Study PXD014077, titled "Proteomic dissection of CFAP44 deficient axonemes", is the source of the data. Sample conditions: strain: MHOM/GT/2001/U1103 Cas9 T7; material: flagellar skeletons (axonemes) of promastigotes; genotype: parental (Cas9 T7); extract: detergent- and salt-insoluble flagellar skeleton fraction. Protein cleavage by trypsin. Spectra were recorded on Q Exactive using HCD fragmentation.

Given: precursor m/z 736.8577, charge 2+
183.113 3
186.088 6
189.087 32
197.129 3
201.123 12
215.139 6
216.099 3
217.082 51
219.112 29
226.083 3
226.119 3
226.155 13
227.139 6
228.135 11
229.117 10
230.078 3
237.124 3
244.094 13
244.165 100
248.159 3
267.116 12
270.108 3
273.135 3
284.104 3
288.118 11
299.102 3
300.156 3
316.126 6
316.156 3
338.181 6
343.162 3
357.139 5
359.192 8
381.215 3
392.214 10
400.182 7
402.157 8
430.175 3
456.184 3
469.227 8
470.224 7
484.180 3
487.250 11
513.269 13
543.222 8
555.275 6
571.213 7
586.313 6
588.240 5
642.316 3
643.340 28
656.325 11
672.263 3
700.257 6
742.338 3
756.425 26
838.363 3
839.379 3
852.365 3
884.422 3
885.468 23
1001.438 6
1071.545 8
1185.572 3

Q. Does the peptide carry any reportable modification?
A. None to report.

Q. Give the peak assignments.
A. 244.165 [y2]; 359.192 [y3]; 487.250 [y4]; 586.313 [y5]; 643.340 [y6]; 756.425 [y7]; 885.468 [y8]; 1071.545 [y9]; 217.082 [b2]; 288.118 [b3]; 402.157 [b4]; 588.240 [b5]; 226.155 [y2-H2O]; 227.139 [y2-NH3]; 470.224 [y4-NH3]; 270.108 [b3-H2O]; 571.213 [b5-NH3]; 700.257 [b6-NH3]; 189.087 [a2]; 186.088 [int(AN)]; 216.099 [int(QD-CO)]; 228.135 [int(VQ)]; 244.094 [int(QD)]; 300.156 [int(ELG)]; 343.162 [int(VQD)]; 400.182 [int(GVQD)]; 430.175 [int(NWE)]

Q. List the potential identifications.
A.
1. SEANWELGVQDPK [99%]

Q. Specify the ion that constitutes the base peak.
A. The peak at m/z 244.165 is the ion y2, which here means the last 2 residues (PK), charge 1+.

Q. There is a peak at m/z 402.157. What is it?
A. The peak at m/z 402.157 comes from b4, that is, the first 4 residues (SEAN), charge 1+.